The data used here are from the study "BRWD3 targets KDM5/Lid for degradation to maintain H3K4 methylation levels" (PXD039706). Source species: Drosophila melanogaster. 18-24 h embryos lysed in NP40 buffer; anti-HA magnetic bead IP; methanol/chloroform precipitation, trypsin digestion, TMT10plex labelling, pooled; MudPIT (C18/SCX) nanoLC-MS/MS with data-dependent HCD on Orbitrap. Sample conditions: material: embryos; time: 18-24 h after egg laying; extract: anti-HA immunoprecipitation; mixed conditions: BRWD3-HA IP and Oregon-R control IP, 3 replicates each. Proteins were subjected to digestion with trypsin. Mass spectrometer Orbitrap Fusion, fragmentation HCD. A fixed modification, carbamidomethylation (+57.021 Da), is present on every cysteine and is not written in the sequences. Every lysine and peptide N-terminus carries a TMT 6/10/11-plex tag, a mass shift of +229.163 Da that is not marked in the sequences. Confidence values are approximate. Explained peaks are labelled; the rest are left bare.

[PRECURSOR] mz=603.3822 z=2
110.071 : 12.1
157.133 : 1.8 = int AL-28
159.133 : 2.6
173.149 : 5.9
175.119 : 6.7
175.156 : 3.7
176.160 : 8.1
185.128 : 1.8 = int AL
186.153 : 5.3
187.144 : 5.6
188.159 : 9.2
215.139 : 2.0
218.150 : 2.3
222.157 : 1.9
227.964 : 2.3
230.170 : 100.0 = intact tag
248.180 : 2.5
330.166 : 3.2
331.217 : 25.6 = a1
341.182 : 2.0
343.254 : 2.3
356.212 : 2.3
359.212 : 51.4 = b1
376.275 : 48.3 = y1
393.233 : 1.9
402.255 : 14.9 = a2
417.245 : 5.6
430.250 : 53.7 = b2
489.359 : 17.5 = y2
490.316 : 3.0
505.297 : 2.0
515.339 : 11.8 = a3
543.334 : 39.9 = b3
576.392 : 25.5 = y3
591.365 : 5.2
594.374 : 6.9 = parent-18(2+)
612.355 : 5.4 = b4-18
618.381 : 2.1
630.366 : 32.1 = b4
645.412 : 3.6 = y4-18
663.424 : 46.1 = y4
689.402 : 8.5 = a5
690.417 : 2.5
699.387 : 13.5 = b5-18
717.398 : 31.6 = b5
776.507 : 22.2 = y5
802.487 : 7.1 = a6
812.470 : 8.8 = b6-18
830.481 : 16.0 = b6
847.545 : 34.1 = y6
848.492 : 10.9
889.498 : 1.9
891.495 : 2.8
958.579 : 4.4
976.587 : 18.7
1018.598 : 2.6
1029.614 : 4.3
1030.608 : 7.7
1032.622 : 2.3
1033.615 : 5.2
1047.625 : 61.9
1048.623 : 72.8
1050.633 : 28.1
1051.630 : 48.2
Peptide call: EALSSLK
Match probability: 0.90
Mass error: +5.4 ppm | Matched intensity: 63% | Backbone bonds with an ion: 6 of 6 | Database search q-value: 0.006 | Source protein: Nucleosome assembly protein NAP-1 (Nap1, Q24150) | Protein positions: 131-137 | Taxon: Drosophila melanogaster | Order not shown by the fragments: none